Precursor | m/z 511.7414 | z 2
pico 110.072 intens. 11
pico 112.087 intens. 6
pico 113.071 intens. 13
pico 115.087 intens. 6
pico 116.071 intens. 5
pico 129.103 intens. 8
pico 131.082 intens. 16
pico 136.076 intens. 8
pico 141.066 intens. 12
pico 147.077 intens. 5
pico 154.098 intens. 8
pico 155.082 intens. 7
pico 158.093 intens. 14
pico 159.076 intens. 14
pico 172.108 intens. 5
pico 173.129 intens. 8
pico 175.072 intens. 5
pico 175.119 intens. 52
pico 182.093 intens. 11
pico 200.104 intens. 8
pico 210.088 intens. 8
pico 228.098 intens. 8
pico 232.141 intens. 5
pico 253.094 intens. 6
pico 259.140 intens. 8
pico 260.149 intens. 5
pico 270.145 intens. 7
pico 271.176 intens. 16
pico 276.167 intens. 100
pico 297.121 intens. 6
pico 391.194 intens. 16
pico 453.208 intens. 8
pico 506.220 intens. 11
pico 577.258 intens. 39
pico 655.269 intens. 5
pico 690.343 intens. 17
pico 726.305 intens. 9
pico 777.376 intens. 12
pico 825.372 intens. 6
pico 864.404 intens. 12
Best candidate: GTSSLADDTR
Confidence: 99%
Chemical formula: C39H67N13O19
Calculated monoisotopic mass: 1021.4676 Da
Intensity explained: 66%
Bond coverage: 8 of 9
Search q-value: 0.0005
Protein's organism: Drosophila melanogaster
Order not fixed by the main ion series: G1-T2
Annotation: Imm-R-NH3 at 112.087, a2+ at 131.082, b2-H2O+ at 141.066, internal SS-CO at 147.077, y1-NH3+ at 158.093, b2+ at 159.076, internal SS at 175.072, y1+ at 175.119, b3-H2O+ at 228.098, y2-NH3+ at 259.140, y2+ at 276.167, y3+ at 391.194, y4+ at 506.220, y5+ at 577.258, y6+ at 690.343, y7+ at 777.376, y8+ at 864.404

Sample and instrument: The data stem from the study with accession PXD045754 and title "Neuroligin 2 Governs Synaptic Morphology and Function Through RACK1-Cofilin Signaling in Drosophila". Source organism: Drosophila melanogaster. The study asks how Drosophila Neuroligin 2 (DNlg2) controls F-actin assembly at the neuromuscular junction. Mass spectrometry was used to find DNlg2-interacting proteins. One experiment used GFP-Trap pull-down of EGFP-tagged DNlg2 against a GFP-only control. The other used GST pull-downs of the extracellular and intracellular DNlg2 fragments incubated with adult fly head lysate. Recorded for this sample: extract: affinity pull-down. The proteins underwent trypsin digestion. MS2 spectra: HCD, acquired on Q Exactive.